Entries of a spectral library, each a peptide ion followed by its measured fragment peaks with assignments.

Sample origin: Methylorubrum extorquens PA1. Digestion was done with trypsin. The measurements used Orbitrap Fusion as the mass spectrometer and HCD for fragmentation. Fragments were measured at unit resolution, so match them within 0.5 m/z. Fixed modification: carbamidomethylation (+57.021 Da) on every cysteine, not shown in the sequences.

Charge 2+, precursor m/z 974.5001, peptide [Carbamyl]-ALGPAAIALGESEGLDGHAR
peak 115.30 I=0.143 = b1
peak 130.23 I=0.139
peak 136.14 I=0.368
peak 143.29 I=0.136
peak 159.21 I=0.177
peak 169.08 I=0.200
peak 175.18 I=0.158 = y1
peak 240.20 I=0.140
peak 299.26 I=0.132
peak 339.21 I=0.167
peak 347.13 I=0.128
peak 373.09 I=0.183
peak 410.34 I=0.568
peak 439.26 I=0.268
peak 440.36 I=0.225
peak 453.20 I=0.484 = b5
peak 454.19 I=0.120 = b5 isotope
peak 465.10 I=0.148
peak 477.41 I=0.147
peak 524.30 I=0.483 = b6
peak 539.09 I=0.183
peak 539.79 I=0.143
peak 540.55 I=0.125
peak 549.45 I=0.134
peak 554.91 I=0.171
peak 594.51 I=0.507
peak 595.62 I=0.120
peak 612.47 I=0.177
peak 619.67 I=0.376
peak 640.67 I=0.207
peak 665.74 I=0.292
peak 707.51 I=0.143 = y7-H2O
peak 708.56 I=0.167 = b8
peak 727.77 I=0.129
peak 729.49 I=0.122
peak 738.20 I=0.201
peak 769.39 I=0.146
peak 778.44 I=0.124
peak 788.54 I=0.145
peak 791.82 I=0.178
peak 809.51 I=0.140
peak 827.03 I=0.470
peak 843.61 I=0.146
peak 852.73 I=0.134
peak 861.26 I=0.474 = y18++
peak 887.58 I=0.202
peak 893.41 I=0.140
peak 917.72 I=0.610 = y19++
peak 954.95 I=0.123
peak 1013.23 I=0.191
peak 1021.57 I=0.128
peak 1025.93 I=0.256
peak 1038.02 I=0.188
peak 1082.62 I=0.130
peak 1124.69 I=0.217
peak 1127.63 I=1.000 = y11
peak 1128.63 I=0.148 = y11 isotope
peak 1169.35 I=0.155
peak 1171.09 I=0.148
peak 1220.63 I=0.260
peak 1240.66 I=0.521 = y12
peak 1311.70 I=0.326 = y13
peak 1312.81 I=0.135 = y13 isotope
peak 1424.93 I=0.167 = y14
How sure: 0.90

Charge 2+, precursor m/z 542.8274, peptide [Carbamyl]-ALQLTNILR
peak 115.10 I=0.079 = b1
peak 120.22 I=0.118
peak 131.28 I=0.051
peak 157.17 I=0.272 = y1-H2O
peak 175.22 I=0.279 = y1
peak 185.14 I=0.171
peak 197.17 I=0.092
peak 200.16 I=0.081 = a2
peak 211.06 I=0.053
peak 214.02 I=0.047
peak 225.10 I=0.085
peak 228.17 I=0.399 = b2
peak 242.15 I=0.378
peak 245.26 I=0.075
peak 285.09 I=0.050
peak 288.23 I=0.201 = y2
peak 297.26 I=0.069
peak 313.18 I=0.229
peak 323.10 I=0.046
peak 339.29 I=0.080 = b3-NH3
peak 350.23 I=0.054
peak 354.19 I=0.053
peak 355.99 I=0.305
peak 356.97 I=0.047
peak 363.87 I=0.047
peak 365.14 I=0.057
peak 399.31 I=0.062
peak 401.27 I=0.130 = y3
peak 407.38 I=0.058
peak 411.11 I=0.125
peak 411.99 I=0.138
peak 414.23 I=0.086
peak 418.26 I=0.051
peak 420.34 I=0.406 = y7-H2O++
peak 429.33 I=0.061 = y7++
peak 455.38 I=0.060
peak 465.12 I=0.046
peak 467.94 I=0.065
peak 469.27 I=0.115 = b4
peak 477.09 I=0.060
peak 488.42 I=0.050
peak 489.68 I=0.062
peak 499.30 I=0.088
peak 506.24 I=0.049
peak 515.47 I=0.233 = y4
peak 516.38 I=0.048 = y4 isotope
peak 524.48 I=0.061
peak 548.39 I=0.049
peak 552.44 I=0.057 = b5-H2O
peak 581.93 I=0.053
peak 593.21 I=0.067
peak 599.20 I=0.188
peak 616.46 I=0.850 = y5
peak 617.51 I=0.143 = y5 isotope
peak 621.35 I=0.051
peak 642.58 I=0.053
peak 711.48 I=0.061 = y6-H2O
peak 729.55 I=1.000 = y6
peak 730.57 I=0.187 = y6 isotope
peak 826.05 I=0.052
peak 839.66 I=0.067 = y7-H2O
peak 840.64 I=0.145 = y7-NH3
peak 857.60 I=0.387 = y7
peak 858.64 I=0.129 = y7 isotope
How sure: 0.85